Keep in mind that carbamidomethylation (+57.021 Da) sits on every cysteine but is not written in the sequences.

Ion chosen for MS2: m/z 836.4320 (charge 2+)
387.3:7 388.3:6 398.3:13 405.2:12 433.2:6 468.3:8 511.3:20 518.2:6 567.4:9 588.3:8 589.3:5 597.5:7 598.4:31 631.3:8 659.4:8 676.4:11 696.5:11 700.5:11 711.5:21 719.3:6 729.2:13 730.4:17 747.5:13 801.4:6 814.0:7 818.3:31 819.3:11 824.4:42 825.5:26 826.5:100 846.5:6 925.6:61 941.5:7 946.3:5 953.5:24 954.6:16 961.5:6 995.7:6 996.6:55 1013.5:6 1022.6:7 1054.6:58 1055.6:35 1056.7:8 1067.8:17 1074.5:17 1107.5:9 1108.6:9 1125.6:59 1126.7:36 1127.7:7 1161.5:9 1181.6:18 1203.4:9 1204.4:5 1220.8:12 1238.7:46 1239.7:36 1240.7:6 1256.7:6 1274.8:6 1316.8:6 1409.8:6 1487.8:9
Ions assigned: 398.3 (y3 +NVR(+10)), 511.3 (y4 +L), 598.4 (y5 +S), 711.5 (y6 +L), 826.5 (y7 +D), 925.6 (y8 +V), 996.6 (y9 +A), 1067.8 (y10 +A), 1181.6 (y11 +N), 676.4 (b6), 747.5 (b7 +A), 846.5 (b8 +V), 961.5 (b9 +D), 1074.5 (b10 +L), 1161.5 (b11 +S), 1274.8 (b12 +L), 1487.8 (b14 +NV), 588.3 (b5-17), 659.4 (b6-17), 730.4 (b7-17), 1256.7 (b12-18), 719.3 (a7), 729.2 (b7-18 or y13(2+))
Call: VDFENAAVDLSLNVR(+10)
Certainty: 99%
Chemical formula: C66[13C]6H116N16[15N]4O25; Monoisotopic mass: 1670.8503 Da; Mass error: -0.5 ppm; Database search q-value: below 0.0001; Residues whose order the peaks leave open: V1-E4, N13-V14

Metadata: Species of origin: Staphylococcus aureus subsp. aureus str. Newman. Conditions of this sample: strain: Newman; material: cells; medium: chemically defined medium without methionine; treatment: methionine addition after methionine deprivation; dose: 10 mM methionine. Digested with trypsin. Fragment masses are of low resolution, good to about 0.5 m/z.